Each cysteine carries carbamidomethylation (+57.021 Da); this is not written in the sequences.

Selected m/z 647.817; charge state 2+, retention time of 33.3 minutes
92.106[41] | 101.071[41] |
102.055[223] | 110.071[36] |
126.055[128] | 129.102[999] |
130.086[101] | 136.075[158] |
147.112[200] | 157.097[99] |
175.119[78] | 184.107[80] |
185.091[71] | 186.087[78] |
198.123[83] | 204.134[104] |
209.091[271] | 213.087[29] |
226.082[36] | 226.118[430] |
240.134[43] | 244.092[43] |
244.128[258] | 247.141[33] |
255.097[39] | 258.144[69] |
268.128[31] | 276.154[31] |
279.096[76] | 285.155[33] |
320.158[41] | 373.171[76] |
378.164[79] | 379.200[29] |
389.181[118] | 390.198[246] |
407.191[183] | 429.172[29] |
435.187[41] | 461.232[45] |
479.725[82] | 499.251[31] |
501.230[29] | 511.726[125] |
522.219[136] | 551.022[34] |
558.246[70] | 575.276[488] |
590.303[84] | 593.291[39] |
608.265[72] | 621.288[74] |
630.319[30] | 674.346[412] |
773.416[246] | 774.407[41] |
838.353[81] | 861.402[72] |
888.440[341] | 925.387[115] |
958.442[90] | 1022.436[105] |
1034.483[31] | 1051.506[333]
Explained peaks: 101.071 [imm(Q)]; 102.055 [imm(E)]; 129.102 [y1-H2O]; 130.086 [y1-NH3]; 136.075 [imm(Y)]; 147.112 [y1]; 157.097 [internal-VG]; 186.087 [internal-GQ]; 226.082 [internal-NE-H2O]; 226.118 [b2-H2O]; 244.092 [internal-NE]; 244.128 [b2]; 258.144 [y2-H2O]; 276.154 [y2]; 279.096 [internal-YD]; 285.155 [internal-VGQ]; 373.171 [y3-NH3]; 378.164 [internal-YDV]; 379.200 [a3]; 389.181 [b3-H2O]; 390.198 [y3]; 407.191 [b3]; 429.172 [internal-GQNE]; 501.230 [y4-NH3]; 522.219 [b4]; 558.246 [y5-NH3]; 575.276 [y5]; 590.303 [y10^2]; 593.291 [a5]; 621.288 [b5]; 674.346 [y6]; 773.416 [y7]; 888.440 [y8]; 1034.483 [y9-NH3]; 1051.506 [y9]
Peptide: DKYDVVGQNEK (99%)
Formula: C55H87N15O21; Monoisotopic mass: 1293.6201 Da; Matched intensity: 74%; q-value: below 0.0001; From protein: SLC7A8 (MEDL_2940, A0A8S3PUT1); Protein positions: 5-15; Species: Mytilus edulis; Measured neutral mass: 1293.619 Da; Order not fixed by the main ion series: G7-Q8

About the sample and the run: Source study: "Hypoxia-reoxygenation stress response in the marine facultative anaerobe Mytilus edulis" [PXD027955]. In terms of species, the sample is from Mytilus edulis. Recorded for this sample: material: digestive gland mitochondria; extract: phosphoprotein enrichment; treatment: normoxic control. The proteins had been digested by trypsin. The experiment used Q Exactive as its mass spectrometer.